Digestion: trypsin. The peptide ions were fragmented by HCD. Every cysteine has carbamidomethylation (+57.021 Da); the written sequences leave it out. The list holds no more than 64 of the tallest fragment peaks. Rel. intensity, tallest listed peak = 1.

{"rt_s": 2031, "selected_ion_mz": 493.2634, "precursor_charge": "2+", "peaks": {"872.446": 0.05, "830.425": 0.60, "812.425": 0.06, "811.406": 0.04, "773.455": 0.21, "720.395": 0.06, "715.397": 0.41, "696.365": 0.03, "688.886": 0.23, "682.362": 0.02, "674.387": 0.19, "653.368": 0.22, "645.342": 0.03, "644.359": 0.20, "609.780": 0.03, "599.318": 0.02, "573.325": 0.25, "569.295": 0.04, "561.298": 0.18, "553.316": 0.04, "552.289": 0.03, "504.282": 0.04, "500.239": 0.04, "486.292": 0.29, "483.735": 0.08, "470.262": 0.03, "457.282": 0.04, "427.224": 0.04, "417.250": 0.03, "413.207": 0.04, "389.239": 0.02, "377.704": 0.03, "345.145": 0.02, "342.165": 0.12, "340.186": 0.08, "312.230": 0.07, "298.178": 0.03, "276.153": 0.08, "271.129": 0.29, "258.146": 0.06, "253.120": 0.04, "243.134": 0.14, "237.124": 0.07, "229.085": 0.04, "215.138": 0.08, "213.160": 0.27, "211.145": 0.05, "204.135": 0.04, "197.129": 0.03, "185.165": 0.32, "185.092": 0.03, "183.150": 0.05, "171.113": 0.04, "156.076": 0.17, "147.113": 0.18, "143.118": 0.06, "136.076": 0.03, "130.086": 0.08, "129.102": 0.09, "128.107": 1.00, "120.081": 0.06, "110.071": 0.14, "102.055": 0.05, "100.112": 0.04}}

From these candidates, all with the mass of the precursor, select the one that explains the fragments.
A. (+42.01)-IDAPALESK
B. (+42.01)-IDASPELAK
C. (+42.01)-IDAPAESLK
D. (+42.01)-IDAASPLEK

(D)

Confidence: confident, 99%
Fragment assignments:
imm. E 102.055
a1 128.107
y1-H2O 129.102
y1-NH3 130.086
y1 147.113
int. PL-CO 183.150
int. SP 185.092
int. PL 211.145
a2 243.134
b2-H2O 253.120
y2-H2O 258.146
b2 271.129
y2 276.153
int. SPL 298.178
int. PLE 340.186
b3 342.165
y3 389.239
b4 413.207
y4 486.292
b5 500.239
y5 573.325
y6 644.359
y7 715.397
y8 830.425